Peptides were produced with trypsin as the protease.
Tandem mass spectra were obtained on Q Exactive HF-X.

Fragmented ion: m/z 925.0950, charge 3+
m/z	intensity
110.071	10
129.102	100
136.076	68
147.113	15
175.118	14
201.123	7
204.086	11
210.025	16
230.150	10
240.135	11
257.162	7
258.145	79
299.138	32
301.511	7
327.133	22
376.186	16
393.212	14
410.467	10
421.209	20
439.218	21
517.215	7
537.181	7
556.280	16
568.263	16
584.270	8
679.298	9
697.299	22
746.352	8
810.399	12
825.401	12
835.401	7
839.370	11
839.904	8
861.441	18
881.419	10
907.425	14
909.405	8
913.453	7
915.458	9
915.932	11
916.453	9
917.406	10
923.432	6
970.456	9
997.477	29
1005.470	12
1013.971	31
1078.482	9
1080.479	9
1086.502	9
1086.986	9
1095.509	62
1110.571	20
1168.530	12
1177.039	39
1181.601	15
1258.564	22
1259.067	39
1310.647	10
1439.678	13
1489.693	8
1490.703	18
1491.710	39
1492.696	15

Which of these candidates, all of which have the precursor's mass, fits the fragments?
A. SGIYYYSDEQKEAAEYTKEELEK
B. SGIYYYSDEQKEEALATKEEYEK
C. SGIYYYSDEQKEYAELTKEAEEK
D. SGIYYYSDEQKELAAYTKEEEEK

The answer is B. The b and y ion matches total 11 for A, 18 for B, 11 for C and 11 for D.

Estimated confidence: almost certain
Identified fragments:
y1-H2O: 129.102
b3: 258.145
imm Y: 136.076
y18++: 1095.509
y20++ isotope: 1259.067
y19++: 1177.039
internal YY-CO: 299.138
y17++: 1013.971
y8: 997.477
y5: 697.299
y20++: 1258.564
internal YY: 327.133
y3: 439.218
b4: 421.209
y9: 1110.571
a5: 556.280
y4: 568.263
y10: 1181.601
y1: 147.113
a4: 393.212
y12: 1439.678
y17-NH3++: 1005.470
y6: 825.401
y19-NH3++: 1168.530
b3-H2O: 240.135
y11: 1310.647
a3: 230.150
y18-H2O++: 1086.502
y18-NH3++: 1086.986
y5-H2O: 679.298
y16++: 970.456
y7-NH3: 909.405
b5: 584.270
y14-NH3++: 839.904
internal QK: 257.162